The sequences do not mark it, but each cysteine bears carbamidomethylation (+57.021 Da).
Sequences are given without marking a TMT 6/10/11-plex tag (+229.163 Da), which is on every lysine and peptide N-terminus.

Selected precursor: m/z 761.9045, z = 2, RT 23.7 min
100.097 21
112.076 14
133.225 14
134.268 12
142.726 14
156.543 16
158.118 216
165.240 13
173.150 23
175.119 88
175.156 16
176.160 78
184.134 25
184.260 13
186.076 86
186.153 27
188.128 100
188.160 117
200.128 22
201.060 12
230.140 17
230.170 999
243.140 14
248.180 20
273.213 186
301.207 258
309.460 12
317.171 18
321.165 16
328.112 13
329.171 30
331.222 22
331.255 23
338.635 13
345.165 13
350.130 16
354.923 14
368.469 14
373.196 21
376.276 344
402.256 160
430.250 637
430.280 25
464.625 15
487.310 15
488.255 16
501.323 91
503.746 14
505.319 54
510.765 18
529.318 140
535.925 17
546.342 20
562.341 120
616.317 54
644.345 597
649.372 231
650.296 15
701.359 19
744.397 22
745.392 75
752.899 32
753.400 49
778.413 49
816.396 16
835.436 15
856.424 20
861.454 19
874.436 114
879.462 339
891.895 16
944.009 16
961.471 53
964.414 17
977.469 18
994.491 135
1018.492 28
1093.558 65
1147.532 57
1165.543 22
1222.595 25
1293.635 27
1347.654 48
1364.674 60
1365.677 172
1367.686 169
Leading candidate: AEVDTESGEK (firm, 99%)
Elemental formula: C58[13C]8H109N13[15N]2O25
Explained intensity: 71%
Bond coverage: 9 of 9
Protein match: Isoform 2 of Sarcalumenin (Srl, Q7TQ48-1)
Protein positions: 298-307
Taxon: Mus musculus
Neutral mass: 1521.794 Da
Fragment annotation: [(230.170, "intact tag"), (273.213, "a(1)"), (301.207, "b(1)"), (376.276, "y(1)"), (402.256, "a(2)"), (430.250, "b(2)"), (487.310, "y(2)-H2O"), (501.323, "a(3)"), (505.319, "y(2)"), (529.318, "b(3)"), (562.341, "y(3)"), (644.345, "b(4)"), (649.372, "y(4)"), (745.392, "b(5)"), (752.899, "p-H2O(2+)"), (753.400, "p-H2O(2+) 13C"), (778.413, "y(5)"), (856.424, "b(6)-H2O"), (861.454, "y(6)-H2O"), (874.436, "b(6)"), (879.462, "y(6)"), (961.471, "b(7)"), (977.469, "y(7)-NH3"), (994.491, "y(7)"), (1018.492, "b(8)"), (1093.558, "y(8)"), (1147.532, "b(9)"), (1222.595, "y(9)")]

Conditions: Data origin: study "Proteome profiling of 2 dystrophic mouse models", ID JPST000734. Derived from Mus musculus. Conditions of this sample: strain: C57BL/6 background; material: tibialis anterior muscle; health: mixed: healthy and Duchenne muscular dystrophy models; multiplexed genotypes: wild type, mdx, mdx52 (3 mice each); fraction: IEF fraction 18. Peptides were produced with trypsin as the protease. Instrument: Q Exactive (fragmentation by HCD).